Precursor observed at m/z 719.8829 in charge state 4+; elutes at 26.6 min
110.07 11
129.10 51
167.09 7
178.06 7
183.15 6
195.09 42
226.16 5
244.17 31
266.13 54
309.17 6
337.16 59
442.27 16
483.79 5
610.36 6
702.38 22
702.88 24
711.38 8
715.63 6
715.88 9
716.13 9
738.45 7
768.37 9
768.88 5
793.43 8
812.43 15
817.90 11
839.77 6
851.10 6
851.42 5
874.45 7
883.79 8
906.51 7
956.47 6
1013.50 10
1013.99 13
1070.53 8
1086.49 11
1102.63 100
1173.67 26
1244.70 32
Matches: {"KVVDPAKIDYLVVNHVEMDHSGSVPK": "good, 90%"}
PTMs: none
Elemental formula: C128H206N34O39S
Theoretical neutral mass: 2875.4902 Da
Cleavages seen: 12 of 25
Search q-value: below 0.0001
Observed mass: 2875.502 Da
Residues whose order the peaks leave open: K1-V2, V3-D4, P5-A6, V13-V16, E17-D19, H20-V24, P25-K26
Annotation: 110.07 -> immonium H, 129.10 -> y1-H2O, 226.16 -> y2-H2O, 244.17 -> y2, 442.27 -> b4, 483.79 -> b9 2+, 610.36 -> b6, 711.38 -> y7, 715.63 -> precursor-NH3 4+, 715.88 -> precursor-NH3 4+ iso1, 716.13 -> precursor-NH3 4+ iso2, 738.45 -> b7, 768.37 -> y14 2+, 812.43 -> y22 3+, 817.90 -> y15 2+, 874.45 -> y16 2+, 883.79 -> y24 3+, 1013.50 -> y18 2+, 1013.99 -> y18 2+ iso1, 1086.49 -> y10
Likely interfering peptide: GHAAPVLYAALAER, charge 2, m/z 719.89; its peaks: 195.09 -> b2, 266.13 -> b3, 337.16 -> b4, 793.43 -> y7, 906.51 -> y8, 1102.63 -> y10, 1173.67 -> y11, 1244.70 -> y12

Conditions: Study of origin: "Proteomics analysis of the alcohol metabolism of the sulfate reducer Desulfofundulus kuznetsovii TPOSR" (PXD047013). Derived from Desulfofundulus sp. TPOSR. The protease here was trypsin. Recorded with HCD fragmentation (instrument: Orbitrap Exploris 480).